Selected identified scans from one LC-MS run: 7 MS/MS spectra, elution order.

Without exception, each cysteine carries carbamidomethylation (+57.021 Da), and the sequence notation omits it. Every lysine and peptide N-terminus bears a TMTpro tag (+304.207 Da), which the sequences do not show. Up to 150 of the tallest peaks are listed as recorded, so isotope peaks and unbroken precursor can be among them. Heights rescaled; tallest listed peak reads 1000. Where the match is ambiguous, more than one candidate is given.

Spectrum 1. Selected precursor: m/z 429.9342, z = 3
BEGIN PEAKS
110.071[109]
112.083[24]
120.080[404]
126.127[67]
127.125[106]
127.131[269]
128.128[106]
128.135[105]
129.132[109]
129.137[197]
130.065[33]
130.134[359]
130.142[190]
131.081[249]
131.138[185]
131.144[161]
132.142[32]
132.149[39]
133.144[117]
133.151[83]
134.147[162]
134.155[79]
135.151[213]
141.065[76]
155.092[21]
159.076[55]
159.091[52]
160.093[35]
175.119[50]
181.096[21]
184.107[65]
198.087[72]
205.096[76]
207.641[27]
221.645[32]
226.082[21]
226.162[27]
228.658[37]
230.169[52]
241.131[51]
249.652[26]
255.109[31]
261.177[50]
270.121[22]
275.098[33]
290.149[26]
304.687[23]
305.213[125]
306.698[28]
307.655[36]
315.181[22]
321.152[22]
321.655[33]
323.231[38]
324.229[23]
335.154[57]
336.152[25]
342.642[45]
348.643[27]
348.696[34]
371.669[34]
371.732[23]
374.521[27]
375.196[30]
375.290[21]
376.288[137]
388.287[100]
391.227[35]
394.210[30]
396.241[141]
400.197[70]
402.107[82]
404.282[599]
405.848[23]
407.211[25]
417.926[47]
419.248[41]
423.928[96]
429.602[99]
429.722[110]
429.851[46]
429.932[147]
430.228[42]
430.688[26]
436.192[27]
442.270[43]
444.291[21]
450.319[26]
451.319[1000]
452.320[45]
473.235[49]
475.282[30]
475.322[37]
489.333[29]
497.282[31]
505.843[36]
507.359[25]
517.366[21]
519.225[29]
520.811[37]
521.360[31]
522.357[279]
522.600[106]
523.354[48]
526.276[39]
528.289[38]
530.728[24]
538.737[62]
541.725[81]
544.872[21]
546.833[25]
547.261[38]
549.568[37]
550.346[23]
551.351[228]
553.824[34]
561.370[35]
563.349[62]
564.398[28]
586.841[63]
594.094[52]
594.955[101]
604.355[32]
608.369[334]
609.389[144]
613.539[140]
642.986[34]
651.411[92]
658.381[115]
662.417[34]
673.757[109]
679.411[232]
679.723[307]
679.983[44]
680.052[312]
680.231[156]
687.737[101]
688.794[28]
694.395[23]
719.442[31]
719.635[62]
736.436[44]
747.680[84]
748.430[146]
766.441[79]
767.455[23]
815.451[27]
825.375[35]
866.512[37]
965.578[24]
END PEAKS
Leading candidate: VFGASAK
Probability correct: 0.99
Other possibilities: none found
PTMs: only the fixed ones
Calculated monoisotopic mass: 1286.7844 Da
Share of listed intensity explained: 58%
Precursor neutral mass: 1286.781 Da
Order not fixed by the main ion series: none
What each peak is: 451.32: y1, 404.28: b1, 120.08: Imm-F, 130.13: reporter ion, 608.37: b3, 522.36: y2, 127.13: reporter ion, 131.08: internal AS-CO, 679.41: b4, 551.35: b2, 135.15: reporter ion, 129.14: reporter ion, 130.14: reporter ion, 131.14: reporter ion, 134.15: reporter ion, 131.14: reporter ion, 429.93: precursor(3+), 748.43: b5-H2O, 609.39: y3, 376.29: a1, 305.21: intact tag, 133.14: reporter ion, 129.13: reporter ion, 127.13: reporter ion, 128.13: reporter ion, 128.14: reporter ion, 423.93: precursor-H2O(3+), 651.41: a4, 133.15: reporter ion, 134.16: reporter ion, 766.44: b5, 205.10: internal FG, 141.07: internal AS-H2O, 126.13: reporter ion, 159.08: internal AS, 523.35: a2, 452.32: y1 iso1, 132.15: reporter ion, 866.51: y6-H2O, 662.42: y4-H2O, 132.14: reporter ion, 719.44: y5-H2O, 226.16: y1(2+)

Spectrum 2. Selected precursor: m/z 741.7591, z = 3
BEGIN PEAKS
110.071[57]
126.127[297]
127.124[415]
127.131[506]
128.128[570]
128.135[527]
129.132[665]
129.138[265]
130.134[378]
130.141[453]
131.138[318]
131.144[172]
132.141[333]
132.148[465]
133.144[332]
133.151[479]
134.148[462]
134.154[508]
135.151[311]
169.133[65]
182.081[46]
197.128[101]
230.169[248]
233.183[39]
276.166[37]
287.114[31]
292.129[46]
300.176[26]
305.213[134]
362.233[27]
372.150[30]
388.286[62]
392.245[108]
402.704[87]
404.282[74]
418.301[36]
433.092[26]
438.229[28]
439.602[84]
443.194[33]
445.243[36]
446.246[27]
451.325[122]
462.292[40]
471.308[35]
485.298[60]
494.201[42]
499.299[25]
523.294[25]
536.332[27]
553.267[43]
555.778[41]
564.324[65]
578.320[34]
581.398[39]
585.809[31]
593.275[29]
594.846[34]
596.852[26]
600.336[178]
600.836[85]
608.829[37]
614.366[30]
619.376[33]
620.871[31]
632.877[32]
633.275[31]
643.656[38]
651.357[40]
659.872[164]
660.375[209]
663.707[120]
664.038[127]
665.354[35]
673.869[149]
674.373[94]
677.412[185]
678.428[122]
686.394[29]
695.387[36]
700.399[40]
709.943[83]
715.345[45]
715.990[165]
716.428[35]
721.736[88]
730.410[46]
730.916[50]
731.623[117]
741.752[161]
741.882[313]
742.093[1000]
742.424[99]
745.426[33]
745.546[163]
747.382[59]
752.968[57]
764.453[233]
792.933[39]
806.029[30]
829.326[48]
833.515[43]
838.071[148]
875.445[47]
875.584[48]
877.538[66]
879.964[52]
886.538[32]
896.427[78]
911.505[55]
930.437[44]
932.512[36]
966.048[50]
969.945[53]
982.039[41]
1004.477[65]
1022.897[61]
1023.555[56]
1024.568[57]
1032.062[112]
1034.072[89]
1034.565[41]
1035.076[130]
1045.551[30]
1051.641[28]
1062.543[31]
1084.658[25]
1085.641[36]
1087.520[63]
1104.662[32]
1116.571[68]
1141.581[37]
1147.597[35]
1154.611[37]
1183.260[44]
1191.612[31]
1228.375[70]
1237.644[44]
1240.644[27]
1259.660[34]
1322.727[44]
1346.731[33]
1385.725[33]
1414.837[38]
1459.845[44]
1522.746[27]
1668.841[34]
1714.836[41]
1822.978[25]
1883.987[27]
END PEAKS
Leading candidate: KCTSNFLSPEK
Probability correct: 0.95
Other possibilities: none found
PTMs: only the fixed ones
Calculated monoisotopic mass: 2222.2551 Da
Share of listed intensity explained: 53%
Precursor neutral mass: 2222.255 Da
Order not fixed by the main ion series: K1-S4, P9-E10
What each peak is: 129.13: reporter ion, 128.13: reporter ion, 128.14: reporter ion, 134.15: reporter ion, 127.13: reporter ion, 133.15: reporter ion, 132.15: reporter ion, 134.15: reporter ion, 130.14: reporter ion, 127.12: reporter ion, 130.13: reporter ion, 132.14: reporter ion, 133.14: reporter ion, 131.14: reporter ion, 135.15: reporter ion, 126.13: reporter ion, 129.14: reporter ion, 764.45: y4, 677.41: y3, 600.34: b5(2+), 131.14: reporter ion, 673.87: b6(2+), 305.21: intact tag, 451.33: y1, 674.37: b6(2+) iso1, 600.84: b5(2+) iso1, 877.54: y5, 730.92: b7(2+) iso1, 730.41: b7(2+), 1459.85: b7, 1085.64: b4, 665.35: b6-NH3(2+), 1346.73: b6

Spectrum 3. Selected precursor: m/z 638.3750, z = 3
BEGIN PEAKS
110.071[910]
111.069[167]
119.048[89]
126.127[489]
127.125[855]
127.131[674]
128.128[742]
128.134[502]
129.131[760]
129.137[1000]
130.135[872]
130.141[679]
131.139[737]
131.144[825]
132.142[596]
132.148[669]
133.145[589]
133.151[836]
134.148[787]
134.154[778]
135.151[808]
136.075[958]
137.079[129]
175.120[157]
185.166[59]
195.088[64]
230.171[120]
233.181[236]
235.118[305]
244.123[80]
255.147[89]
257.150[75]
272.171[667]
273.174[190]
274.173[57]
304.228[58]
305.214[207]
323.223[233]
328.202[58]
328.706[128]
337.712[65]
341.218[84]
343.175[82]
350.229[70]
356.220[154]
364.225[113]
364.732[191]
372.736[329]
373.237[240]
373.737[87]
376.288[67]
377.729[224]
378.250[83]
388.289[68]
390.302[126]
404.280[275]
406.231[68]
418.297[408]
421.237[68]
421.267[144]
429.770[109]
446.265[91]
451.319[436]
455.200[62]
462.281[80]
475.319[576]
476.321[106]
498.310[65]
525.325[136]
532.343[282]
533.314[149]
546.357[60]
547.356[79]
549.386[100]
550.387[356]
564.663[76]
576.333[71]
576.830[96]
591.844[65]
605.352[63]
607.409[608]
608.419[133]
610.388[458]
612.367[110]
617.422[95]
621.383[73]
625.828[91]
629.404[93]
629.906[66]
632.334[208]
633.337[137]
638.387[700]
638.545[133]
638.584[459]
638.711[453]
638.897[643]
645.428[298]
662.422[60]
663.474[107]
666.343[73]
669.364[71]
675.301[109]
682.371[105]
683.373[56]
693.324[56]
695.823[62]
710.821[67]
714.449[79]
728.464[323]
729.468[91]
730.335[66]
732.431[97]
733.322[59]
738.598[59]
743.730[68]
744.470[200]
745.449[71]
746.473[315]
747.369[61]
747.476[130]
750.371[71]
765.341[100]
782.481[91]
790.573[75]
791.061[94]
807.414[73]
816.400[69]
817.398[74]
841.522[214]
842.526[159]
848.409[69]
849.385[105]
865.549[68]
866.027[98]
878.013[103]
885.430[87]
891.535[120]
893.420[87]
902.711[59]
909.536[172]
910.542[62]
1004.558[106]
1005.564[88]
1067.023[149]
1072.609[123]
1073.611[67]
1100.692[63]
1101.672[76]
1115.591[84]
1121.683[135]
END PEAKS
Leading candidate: VQLTYYPHGVK
Probability correct: 0.99
Other possibilities: none found
PTMs: only the fixed ones
Calculated monoisotopic mass: 1912.1068 Da
Share of listed intensity explained: 61%
Precursor neutral mass: 1912.103 Da
Order not fixed by the main ion series: none
What each peak is: 129.14: reporter ion, 136.08: Imm-Y, 110.07: Imm-H, 130.14: reporter ion, 127.13: reporter ion, 133.15: reporter ion, 131.14: reporter ion, 135.15: reporter ion, 134.15: reporter ion, 134.15: reporter ion, 129.13: reporter ion, 128.13: reporter ion, 131.14: reporter ion, 130.14: reporter ion, 127.13: reporter ion, 132.15: reporter ion, 607.41: y3, 132.14: reporter ion, 133.15: reporter ion, 128.13: reporter ion, 126.13: reporter ion, 451.32: y1, 550.39: y2, 372.74: y4(2+), 728.46: b4-H2O, 746.47: b4, 645.43: b3, 532.34: b2, 404.28: b1, 373.24: y4(2+) iso1, 841.52: y5, 305.21: intact tag, 744.47: y4, 909.54: b5, 842.53: y5 iso1, 421.27: y5(2+), 747.48: b4 iso1, 137.08: Imm-Y iso1, 1072.61: b6, 891.54: b5-H2O, 364.23: y4-NH3(2+), 682.37: b9(2+), 617.42: a3, 729.47: b4-H2O iso1, 373.74: y4(2+) iso2, 376.29: a1, 1073.61: b6 iso1, 455.20: internal YPHG, 910.54: b5 iso1

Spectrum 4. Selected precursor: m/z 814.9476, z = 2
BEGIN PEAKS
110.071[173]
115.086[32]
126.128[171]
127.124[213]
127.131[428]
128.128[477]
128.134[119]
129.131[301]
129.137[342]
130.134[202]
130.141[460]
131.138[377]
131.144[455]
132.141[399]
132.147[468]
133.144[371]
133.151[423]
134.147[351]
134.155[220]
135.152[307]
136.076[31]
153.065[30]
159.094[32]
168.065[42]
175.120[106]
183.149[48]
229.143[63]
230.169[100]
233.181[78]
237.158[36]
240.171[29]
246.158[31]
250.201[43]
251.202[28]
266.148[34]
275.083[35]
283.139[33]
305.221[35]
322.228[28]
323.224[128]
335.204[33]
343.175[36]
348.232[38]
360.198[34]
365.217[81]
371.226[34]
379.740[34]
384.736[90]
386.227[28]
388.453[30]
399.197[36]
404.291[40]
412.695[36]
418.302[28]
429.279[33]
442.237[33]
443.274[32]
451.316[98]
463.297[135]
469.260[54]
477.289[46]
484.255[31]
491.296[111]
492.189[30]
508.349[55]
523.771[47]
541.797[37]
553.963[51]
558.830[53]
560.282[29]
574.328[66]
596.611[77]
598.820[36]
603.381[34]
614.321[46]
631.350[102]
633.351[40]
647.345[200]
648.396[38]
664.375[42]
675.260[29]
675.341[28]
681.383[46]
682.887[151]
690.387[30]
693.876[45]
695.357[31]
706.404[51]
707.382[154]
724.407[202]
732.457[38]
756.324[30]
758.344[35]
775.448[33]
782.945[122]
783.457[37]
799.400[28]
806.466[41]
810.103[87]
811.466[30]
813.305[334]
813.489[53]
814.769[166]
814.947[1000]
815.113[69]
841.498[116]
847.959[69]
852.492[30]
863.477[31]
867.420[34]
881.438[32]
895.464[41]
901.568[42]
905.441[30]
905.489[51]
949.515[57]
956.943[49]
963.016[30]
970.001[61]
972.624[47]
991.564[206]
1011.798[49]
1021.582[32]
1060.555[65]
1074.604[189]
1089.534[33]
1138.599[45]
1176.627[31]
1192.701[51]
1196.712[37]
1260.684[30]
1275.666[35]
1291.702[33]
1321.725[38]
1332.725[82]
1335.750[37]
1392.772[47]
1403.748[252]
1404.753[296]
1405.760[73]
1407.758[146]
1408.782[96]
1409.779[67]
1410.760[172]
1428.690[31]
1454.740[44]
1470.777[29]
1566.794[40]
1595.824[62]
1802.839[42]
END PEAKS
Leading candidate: WM[Oxidation]GPIPPAVNAR
Probability correct: 0.90
Other possibilities: none found
PTMs: oxidation on M2
Calculated monoisotopic mass: 1627.8829 Da
Share of listed intensity explained: 57%
Precursor neutral mass: 1627.881 Da
Order not fixed by the main ion series: P4-I5, P6-V9
What each peak is: 814.95: precursor(2+), 128.13: reporter ion, 132.15: reporter ion, 130.14: reporter ion, 131.14: reporter ion, 127.13: reporter ion, 133.15: reporter ion, 132.14: reporter ion, 131.14: reporter ion, 133.14: reporter ion, 134.15: reporter ion, 129.14: reporter ion, 135.15: reporter ion, 129.13: reporter ion, 134.16: reporter ion, 127.12: reporter ion, 991.56: y10, 130.13: reporter ion, 724.41: y7, 1074.60: y11-CH4SO, 126.13: reporter ion, 707.38: y7-NH3, 463.30: a1, 782.95: precursor-CH4SO(2+), 128.13: reporter ion, 491.30: b1, 175.12: y1, 631.35: b3-CH4SO, 574.33: b2-CH4SO, 905.49: b5, 1138.60: y11, 343.18: y3-NH3, 360.20: y3, 442.24: y4-NH3, 159.09: Imm-W, 246.16: y2, 695.36: b3

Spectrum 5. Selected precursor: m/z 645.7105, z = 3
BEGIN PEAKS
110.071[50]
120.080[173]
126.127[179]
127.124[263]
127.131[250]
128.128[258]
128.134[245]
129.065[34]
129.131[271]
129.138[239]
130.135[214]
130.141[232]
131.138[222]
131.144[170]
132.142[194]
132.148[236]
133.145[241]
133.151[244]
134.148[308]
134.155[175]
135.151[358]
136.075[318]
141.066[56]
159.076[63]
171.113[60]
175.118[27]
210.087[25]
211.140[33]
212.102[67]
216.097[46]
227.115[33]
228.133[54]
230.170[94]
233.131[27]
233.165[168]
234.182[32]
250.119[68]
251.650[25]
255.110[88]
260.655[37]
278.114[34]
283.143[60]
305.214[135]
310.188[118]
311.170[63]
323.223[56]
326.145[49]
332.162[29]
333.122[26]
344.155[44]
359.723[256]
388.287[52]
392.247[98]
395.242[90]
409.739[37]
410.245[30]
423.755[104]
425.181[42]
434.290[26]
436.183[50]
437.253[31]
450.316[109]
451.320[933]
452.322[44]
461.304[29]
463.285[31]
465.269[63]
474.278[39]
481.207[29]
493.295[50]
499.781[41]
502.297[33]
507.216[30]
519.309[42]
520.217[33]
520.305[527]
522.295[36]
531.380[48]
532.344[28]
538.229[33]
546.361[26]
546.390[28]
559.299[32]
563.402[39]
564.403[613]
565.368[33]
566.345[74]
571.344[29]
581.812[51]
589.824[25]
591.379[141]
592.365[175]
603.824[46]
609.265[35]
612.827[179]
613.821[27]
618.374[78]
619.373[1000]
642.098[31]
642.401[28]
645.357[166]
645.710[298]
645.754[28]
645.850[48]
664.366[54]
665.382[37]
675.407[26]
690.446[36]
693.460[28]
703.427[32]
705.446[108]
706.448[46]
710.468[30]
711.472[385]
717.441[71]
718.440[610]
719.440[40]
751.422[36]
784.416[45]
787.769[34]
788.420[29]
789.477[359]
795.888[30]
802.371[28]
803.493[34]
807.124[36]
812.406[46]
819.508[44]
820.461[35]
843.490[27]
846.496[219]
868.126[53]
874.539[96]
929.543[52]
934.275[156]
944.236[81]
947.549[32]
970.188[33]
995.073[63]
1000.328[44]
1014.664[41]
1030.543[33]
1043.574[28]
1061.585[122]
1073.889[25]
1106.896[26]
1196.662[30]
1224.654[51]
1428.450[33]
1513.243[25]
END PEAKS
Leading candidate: SQVVAGTNYFIK
Probability correct: 0.99
Other possibilities: none found
PTMs: only the fixed ones
Calculated monoisotopic mass: 1934.1122 Da
Share of listed intensity explained: 70%
Precursor neutral mass: 1934.110 Da
Order not fixed by the main ion series: none
What each peak is: 619.37: b3, 451.32: y1, 564.40: y2, 718.44: b4, 520.31: b2, 711.47: y3, 789.48: b5, 135.15: reporter ion, 136.08: Imm-Y, 134.15: reporter ion, 645.71: precursor(3+), 129.13: reporter ion, 127.12: reporter ion, 128.13: reporter ion, 127.13: reporter ion, 128.13: reporter ion, 133.15: reporter ion, 133.15: reporter ion, 129.14: reporter ion, 132.15: reporter ion, 130.14: reporter ion, 131.14: reporter ion, 846.50: b6, 130.14: reporter ion, 132.14: reporter ion, 126.13: reporter ion, 134.16: reporter ion, 120.08: Imm-F, 131.14: reporter ion, 591.38: a3, 305.21: intact tag, 1061.59: b8, 392.25: b1, 874.54: y4, 250.12: internal NY-CO, 159.08: internal GT, 171.11: internal VA, 141.07: internal GT-H2O, 228.13: internal QV, 929.54: b7-H2O, 1224.65: b9, 436.18: internal GTNY, 216.10: internal TN, 452.32: y1 iso1, 344.16: internal AGTN, 425.18: internal NYF, 719.44: b4 iso1, 690.45: a4, 129.07: internal AG, 278.11: internal NY, 502.30: b2-H2O, 947.55: b7, 1196.66: a9, 693.46: y3-H2O, 1043.57: b8-H2O, 546.39: y2-H2O, 434.29: y1-NH3

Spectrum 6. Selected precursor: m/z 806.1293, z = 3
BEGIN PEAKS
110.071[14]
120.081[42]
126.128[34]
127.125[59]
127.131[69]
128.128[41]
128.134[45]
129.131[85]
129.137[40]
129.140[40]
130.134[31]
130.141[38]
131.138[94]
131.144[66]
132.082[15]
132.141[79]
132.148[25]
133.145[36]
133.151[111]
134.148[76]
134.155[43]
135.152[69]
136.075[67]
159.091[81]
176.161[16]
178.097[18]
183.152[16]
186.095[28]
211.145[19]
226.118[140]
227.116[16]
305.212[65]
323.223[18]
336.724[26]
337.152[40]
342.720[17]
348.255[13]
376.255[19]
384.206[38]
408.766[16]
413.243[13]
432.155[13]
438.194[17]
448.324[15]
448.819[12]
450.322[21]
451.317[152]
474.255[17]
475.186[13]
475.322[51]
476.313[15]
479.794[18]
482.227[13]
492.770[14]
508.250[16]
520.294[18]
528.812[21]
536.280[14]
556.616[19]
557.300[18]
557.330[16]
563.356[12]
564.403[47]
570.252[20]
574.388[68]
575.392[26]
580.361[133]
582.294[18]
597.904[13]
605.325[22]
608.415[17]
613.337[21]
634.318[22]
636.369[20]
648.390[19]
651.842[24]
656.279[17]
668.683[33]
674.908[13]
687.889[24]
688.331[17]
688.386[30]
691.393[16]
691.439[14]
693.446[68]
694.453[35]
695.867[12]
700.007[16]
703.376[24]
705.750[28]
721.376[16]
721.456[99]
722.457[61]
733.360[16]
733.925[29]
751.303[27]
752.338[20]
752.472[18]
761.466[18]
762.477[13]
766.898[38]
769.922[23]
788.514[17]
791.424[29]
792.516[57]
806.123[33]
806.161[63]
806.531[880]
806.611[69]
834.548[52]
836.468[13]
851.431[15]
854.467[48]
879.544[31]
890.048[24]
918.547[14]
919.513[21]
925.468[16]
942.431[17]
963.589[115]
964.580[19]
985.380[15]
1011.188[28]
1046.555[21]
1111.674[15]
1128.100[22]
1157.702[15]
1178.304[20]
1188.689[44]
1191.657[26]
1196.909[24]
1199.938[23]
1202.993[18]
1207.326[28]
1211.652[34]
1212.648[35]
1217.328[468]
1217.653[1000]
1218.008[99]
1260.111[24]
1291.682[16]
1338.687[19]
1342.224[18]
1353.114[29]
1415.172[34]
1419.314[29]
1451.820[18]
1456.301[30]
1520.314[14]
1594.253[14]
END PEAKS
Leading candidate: AVVFLEPQWYSVLEK
Probability correct: 0.99
Other possibilities: none found
PTMs: only the fixed ones
Calculated monoisotopic mass: 2415.3699 Da
Share of listed intensity explained: 34%
Precursor neutral mass: 2415.366 Da
Order not fixed by the main ion series: P7-Q8, W9-Y10
What each peak is: 451.32: y1, 580.36: y2, 963.59: b6, 133.15: reporter ion, 721.46: b4, 131.14: reporter ion, 129.13: reporter ion, 159.09: Imm-W, 132.14: reporter ion, 134.15: reporter ion, 135.15: reporter ion, 127.13: reporter ion, 693.45: y3, 574.39: b3, 136.08: Imm-Y, 131.14: reporter ion, 305.21: intact tag, 722.46: b4 iso1, 127.13: reporter ion, 792.52: y4, 834.55: b5, 475.32: b2, 128.13: reporter ion, 1188.69: b8, 134.16: reporter ion, 120.08: Imm-F, 128.13: reporter ion, 129.14: reporter ion, 129.14: reporter ion, 130.14: reporter ion, 133.15: reporter ion, 1212.65: y7-NH3 iso1, 694.45: y3 iso1, 1211.65: y7-NH3, 126.13: reporter ion, 130.13: reporter ion, 879.54: y5, 575.39: b3 iso1, 132.15: reporter ion, 376.26: b1, 348.26: a1

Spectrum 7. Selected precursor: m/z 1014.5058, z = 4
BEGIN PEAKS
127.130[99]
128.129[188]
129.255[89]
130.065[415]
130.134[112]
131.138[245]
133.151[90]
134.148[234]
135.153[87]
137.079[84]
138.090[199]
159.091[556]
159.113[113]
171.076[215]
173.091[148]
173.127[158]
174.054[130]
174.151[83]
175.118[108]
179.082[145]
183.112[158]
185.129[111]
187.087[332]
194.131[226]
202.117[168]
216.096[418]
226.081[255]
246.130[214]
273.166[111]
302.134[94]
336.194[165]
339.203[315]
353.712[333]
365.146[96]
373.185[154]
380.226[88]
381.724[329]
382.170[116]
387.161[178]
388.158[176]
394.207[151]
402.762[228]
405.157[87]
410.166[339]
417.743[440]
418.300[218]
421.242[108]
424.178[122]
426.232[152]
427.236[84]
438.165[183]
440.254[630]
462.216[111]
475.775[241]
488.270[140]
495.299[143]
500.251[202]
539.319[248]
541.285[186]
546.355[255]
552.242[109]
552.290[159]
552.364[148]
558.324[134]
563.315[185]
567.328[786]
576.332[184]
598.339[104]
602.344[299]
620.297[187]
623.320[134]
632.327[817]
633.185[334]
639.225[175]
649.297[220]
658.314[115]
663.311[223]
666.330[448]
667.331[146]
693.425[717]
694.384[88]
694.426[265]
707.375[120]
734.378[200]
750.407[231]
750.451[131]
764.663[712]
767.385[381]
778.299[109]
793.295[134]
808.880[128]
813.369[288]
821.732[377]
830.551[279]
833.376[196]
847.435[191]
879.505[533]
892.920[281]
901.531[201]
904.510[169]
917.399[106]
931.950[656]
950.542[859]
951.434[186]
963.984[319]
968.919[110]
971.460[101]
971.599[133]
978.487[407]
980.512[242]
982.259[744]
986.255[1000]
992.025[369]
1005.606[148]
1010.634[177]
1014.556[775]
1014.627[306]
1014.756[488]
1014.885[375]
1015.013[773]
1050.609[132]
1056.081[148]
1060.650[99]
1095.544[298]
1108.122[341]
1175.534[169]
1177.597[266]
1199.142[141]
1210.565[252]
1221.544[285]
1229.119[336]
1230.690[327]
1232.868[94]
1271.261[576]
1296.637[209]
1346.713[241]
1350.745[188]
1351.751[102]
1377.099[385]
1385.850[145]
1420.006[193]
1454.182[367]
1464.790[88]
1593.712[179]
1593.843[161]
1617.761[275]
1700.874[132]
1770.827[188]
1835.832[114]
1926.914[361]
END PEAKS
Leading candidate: LQFWAVTAENEPSAGLLSGYPFQCLGFTPEHQR
Probability correct: 0.90
Other possibilities: none found
PTMs: only the fixed ones
Calculated monoisotopic mass: 4054.0008 Da
Share of listed intensity explained: 18%
Precursor neutral mass: 4053.994 Da
Order not fixed by the main ion series: V6-E9, P12-Y20, P21-L25, G26-F27, P29-Q32
What each peak is: 950.54: b5, 693.43: b3, 159.09: Imm-W, 879.51: b4, 666.33: y5, 767.39: y6, 1095.54: y19-NH3(2+), 694.43: b3 iso1, 546.36: b2, 131.14: reporter ion, 134.15: reporter ion, 649.30: y5-NH3, 418.30: b1, 1350.75: b9, 128.13: reporter ion, 1593.84: b11, 667.33: y5 iso1, 808.88: y13(2+), 130.13: reporter ion, 552.24: y4-NH3, 175.12: y1, 1351.75: b9 iso1, 971.46: y8, 127.13: reporter ion, 133.15: reporter ion, 1464.79: b10, 135.15: reporter ion

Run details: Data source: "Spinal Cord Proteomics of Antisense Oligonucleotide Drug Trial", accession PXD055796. The specimen is from Homo sapiens. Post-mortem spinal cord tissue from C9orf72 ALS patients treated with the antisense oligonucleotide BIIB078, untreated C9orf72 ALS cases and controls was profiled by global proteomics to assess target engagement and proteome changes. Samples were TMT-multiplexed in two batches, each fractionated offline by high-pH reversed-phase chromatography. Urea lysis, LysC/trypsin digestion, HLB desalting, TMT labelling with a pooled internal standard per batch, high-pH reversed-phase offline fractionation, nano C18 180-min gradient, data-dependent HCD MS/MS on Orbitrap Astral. Sample conditions: run type: fraction series; material: spinal cord tissue; extract: high-pH reversed-phase peptide fraction; fraction: 24. Proteolytic enzyme: trypsin. The measurements used Orbitrap Astral as the mass spectrometer and HCD for fragmentation.